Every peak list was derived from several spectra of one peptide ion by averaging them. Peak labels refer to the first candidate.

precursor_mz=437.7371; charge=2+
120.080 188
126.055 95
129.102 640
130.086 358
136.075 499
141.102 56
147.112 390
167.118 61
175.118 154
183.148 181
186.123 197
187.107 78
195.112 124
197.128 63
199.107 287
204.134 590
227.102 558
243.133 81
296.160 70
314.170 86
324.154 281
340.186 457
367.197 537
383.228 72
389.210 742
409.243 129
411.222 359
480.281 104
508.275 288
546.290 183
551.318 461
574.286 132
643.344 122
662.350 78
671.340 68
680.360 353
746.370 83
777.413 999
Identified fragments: 147.112 y1 +K, 204.134 y2 +G, 367.197 y3 +Y, 551.318 y5 +LA, 680.360 y6 +E, 777.413 y7 +P, 389.210 y7 2+, 195.112 b2 +PP, 324.154 b3 +E, 508.275 b5 +LA, 671.340 b6 +Y, 129.102 y1-H2O, 130.086 y1-NH3, 186.123 y2-H2O, 187.107 y2-NH3, 662.350 y6-H2O, 167.118 a2, 296.160 a3, 480.281 a5, 643.344 a6, 199.107 int(PE-CO), 227.102 int(PE), 243.133 int(EL), 314.170 int(ELA), 340.186 int(PEL), 411.222 int(PELA), 574.286 int(PELAY), 136.075 imm. Y
Candidate: PPELAYGK - very strong, 99%
Modifications: none; Calculated mass: 873.4596 Da; Bonds covered: 6 of 7; Residues whose order the peaks leave open: L4-A5

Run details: Species of origin: Escherichia coli. The method of fragmentation was HCD.